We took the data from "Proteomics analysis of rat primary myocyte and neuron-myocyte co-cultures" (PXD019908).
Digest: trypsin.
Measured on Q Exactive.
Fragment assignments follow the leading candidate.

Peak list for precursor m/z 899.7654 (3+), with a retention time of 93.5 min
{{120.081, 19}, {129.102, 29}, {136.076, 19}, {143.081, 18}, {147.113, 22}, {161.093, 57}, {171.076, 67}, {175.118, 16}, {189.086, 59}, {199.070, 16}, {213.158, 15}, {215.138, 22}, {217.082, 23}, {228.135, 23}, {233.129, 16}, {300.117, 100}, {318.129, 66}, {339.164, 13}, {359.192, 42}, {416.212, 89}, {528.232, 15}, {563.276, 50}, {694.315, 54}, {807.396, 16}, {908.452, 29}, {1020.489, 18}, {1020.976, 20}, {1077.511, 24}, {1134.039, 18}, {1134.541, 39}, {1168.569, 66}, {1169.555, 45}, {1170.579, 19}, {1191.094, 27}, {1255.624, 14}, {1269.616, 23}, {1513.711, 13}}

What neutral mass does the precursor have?
It comes to 2696.274 Da, via (m/z − 1.00728) × 3.

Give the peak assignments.
147.113  y1
359.192  y3
416.212  y4
563.276  y5
694.315  y6
807.396  y7
908.452  y8
1168.569  y10
1269.616  y11
1020.489  y17(2+)
1134.039  y19(2+)
189.086  b2
318.129  b3
129.102  y1-H2O
171.076  b2-H2O
300.117  b3-H2O
528.232  b5-NH3
161.093  a2
199.070  int SE-H2O
215.138  int TI
217.082  int SE
228.135  int LN
120.081  imm(F)
136.076  imm(Y)
1134.541  y19(2+) iso1

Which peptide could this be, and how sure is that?
TSELNLDQFHDKTPYTIMFGPDK (99%)

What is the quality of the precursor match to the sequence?
By calculation the m/z is 899.7670, which means an error of -1.8 ppm.

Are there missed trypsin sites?
Missed cleavages: 1; C-terminal to K12.